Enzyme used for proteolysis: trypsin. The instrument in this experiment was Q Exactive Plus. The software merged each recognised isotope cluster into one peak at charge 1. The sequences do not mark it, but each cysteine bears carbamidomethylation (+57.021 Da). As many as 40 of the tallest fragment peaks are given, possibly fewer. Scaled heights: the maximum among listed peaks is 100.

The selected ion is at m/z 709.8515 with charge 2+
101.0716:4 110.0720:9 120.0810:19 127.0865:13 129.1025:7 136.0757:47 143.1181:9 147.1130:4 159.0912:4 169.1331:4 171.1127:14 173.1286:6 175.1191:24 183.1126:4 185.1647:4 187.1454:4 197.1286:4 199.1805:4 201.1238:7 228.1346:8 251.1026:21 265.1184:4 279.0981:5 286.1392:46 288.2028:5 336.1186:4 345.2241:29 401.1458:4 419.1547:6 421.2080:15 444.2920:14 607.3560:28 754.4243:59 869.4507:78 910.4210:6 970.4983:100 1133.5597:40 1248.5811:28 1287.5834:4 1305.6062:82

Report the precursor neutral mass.
1417.688 Da, from (m/z − 1.00728) × 2.

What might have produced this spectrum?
{"IGDYTDFYVGIR": "99%"}

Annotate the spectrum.
120.0810 = F immonium | 136.0757 = Y immonium | 143.1181 = a2 | 171.1127 = b2 | 175.1191 = y1 | 251.1026 = internal-DY-CO | 265.1184 = internal-YT | 279.0981 = internal-DY | 286.1392 = b3 | 288.2028 = y2 | 336.1186 = internal-GDY | 345.2241 = y3 | 444.2920 = y4 | 607.3560 = y5 | 754.4243 = y6 | 869.4507 = y7 | 970.4983 = y8 | 1133.5597 = y9 | 1248.5811 = y10 | 1305.6062 = y11

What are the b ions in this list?
b2 and b3.